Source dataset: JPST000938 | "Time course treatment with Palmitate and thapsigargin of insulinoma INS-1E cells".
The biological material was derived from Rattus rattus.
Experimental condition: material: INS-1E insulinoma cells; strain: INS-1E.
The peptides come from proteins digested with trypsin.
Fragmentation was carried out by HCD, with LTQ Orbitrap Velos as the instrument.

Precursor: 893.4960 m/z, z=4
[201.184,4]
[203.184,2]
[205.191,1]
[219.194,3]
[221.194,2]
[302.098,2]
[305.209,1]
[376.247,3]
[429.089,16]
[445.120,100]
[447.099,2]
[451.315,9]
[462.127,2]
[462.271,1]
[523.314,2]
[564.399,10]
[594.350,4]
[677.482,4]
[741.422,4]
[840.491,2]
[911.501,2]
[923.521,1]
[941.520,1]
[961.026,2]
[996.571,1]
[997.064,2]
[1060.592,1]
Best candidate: (itraq8)-AFAFVTFADDK(itraq8)VAQSLC(cam)GEDLIIK(itraq8)
Confidence: 0.99
Elemental formula: C142[13C]21H260N37[15N]3O46S
Cleavages seen: 12 of 23
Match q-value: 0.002
Order not fixed by the main ion series: F7-K11, A13-Q14, S15-L21
Peak identities:
- 451.315: y1
- 564.399: y2
- 677.482: y3
- 376.247: b1
- 523.314: b2
- 594.350: b3
- 741.422: b4
- 840.491: b5
- 941.520: b6
- 911.501: b11^2+
- 961.026: b12^2+
- 1060.592: b14^2+
- 923.521: b6-18
- 302.098: int ADD
- 462.127: int C(cam)GED
- 305.209: intact tag